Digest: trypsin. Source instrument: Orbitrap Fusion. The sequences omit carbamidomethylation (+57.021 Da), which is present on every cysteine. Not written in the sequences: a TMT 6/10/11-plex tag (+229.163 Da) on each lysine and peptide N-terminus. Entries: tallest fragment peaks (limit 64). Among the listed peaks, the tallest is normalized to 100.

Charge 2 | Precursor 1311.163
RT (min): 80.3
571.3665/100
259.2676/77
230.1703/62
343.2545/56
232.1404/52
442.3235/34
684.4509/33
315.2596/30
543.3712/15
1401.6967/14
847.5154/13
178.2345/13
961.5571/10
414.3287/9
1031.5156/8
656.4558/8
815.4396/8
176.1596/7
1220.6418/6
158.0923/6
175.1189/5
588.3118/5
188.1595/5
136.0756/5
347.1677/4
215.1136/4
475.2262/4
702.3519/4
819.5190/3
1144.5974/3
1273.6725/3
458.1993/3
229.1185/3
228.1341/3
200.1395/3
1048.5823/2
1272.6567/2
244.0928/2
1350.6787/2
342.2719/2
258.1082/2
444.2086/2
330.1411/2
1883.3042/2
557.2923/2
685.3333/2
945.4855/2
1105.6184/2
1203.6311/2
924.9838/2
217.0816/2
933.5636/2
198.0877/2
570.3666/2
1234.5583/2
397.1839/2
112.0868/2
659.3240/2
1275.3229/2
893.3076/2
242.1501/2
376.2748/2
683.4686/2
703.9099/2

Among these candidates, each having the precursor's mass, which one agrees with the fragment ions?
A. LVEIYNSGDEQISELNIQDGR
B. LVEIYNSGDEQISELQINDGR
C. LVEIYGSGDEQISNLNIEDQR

Choice A, LVEIYNSGDEQISELNIQDGR. Matched b and y fragment ions: 20 for A, 18 for B and 7 for C.

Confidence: 0.99
Peak identities: {"112.0868": "imm R-NH3", "136.0756": "imm Y", "158.0923": "y1-NH3", "175.1189": "y1", "200.1395": "int. LN-CO", "215.1136": "y2-NH3", "217.0816": "int. SE", "228.1341": "int. LN", "229.1185": "int. VE", "230.1703": "tag ion", "232.1404": "y2", "242.1501": "int. QI", "244.0928": "int. QD", "258.1082": "int. EQ", "315.2596": "a1", "330.1411": "y3-NH3", "343.2545": "b1", "347.1677": "y3", "414.3287": "a2", "442.3235": "b2", "444.2086": "int. SELN", "458.1993": "y4-NH3", "475.2262": "y4", "543.3712": "a3", "571.3665": "b3", "588.3118": "y5", "656.4558": "a4", "684.4509": "b4", "685.3333": "y6-NH3", "702.3519": "y6", "815.4396": "y7", "819.5190": "a5", "847.5154": "b5", "933.5636": "a6", "961.5571": "b6", "1031.5156": "y9", "1048.5823": "b7", "1105.6184": "b8", "1144.5974": "y10", "1220.6418": "b9", "1272.6567": "y11", "1401.6967": "y12"}